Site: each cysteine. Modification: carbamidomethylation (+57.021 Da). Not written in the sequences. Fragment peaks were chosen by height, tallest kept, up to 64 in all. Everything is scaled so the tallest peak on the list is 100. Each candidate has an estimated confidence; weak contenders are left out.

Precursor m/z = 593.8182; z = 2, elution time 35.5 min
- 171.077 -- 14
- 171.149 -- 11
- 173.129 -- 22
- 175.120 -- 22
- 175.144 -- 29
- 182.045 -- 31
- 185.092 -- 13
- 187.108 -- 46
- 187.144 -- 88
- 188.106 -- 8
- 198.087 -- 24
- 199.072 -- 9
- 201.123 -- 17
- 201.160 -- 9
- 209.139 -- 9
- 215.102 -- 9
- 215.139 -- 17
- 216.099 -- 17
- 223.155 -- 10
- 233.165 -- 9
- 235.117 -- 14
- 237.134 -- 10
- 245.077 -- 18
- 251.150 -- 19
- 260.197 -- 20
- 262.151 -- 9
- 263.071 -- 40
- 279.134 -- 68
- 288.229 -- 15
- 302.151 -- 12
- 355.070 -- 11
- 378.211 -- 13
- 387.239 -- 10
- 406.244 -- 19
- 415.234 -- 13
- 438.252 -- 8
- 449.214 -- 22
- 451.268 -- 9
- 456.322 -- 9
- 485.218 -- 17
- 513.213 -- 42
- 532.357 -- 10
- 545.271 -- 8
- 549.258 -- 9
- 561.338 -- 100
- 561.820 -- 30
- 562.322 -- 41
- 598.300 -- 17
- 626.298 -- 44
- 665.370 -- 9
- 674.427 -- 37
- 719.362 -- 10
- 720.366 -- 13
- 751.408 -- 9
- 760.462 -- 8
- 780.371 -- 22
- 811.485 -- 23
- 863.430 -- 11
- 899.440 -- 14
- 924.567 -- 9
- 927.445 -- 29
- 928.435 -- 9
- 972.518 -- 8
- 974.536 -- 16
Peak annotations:
260.197,y2 +LK
561.338,y5 +PGF
674.427,y6 +L
811.485,y7 +H
406.244,y7++
924.567,y8 +L
263.071,b2 +DM[Oxidation]
513.213,b4 +LH
626.298,b5 +L
780.371,b7 +PG
927.445,b8 +F
199.072,b2-CH4SO
449.214,b4-CH4SO
485.218,a4
598.300,a5
899.440,a8
561.820,precursor-CH4SO++
302.151,PGF internal
415.234,LPGF internal
562.322,precursor-CH4SO++ iso1
What it could be:
  DM[Oxidation]LHLPGFLK | 0.99
Modified residues: oxidation on M2
Intensity explained: 43%
Cleavages seen: 6 of 9
Precursor neutral mass: 1185.622 Da
Order not shown by the fragments: D1-M2, P6-G7, L9-K10

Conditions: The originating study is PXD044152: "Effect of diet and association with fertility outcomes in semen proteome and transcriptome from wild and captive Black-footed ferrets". Organism(s): Mustela nigripes. The sample: material: semen (pooled by diet group); method: C18 nanoLC 60 min, Orbitrap Exploris 480, data-dependent acquisition. Protein cleavage by trypsin.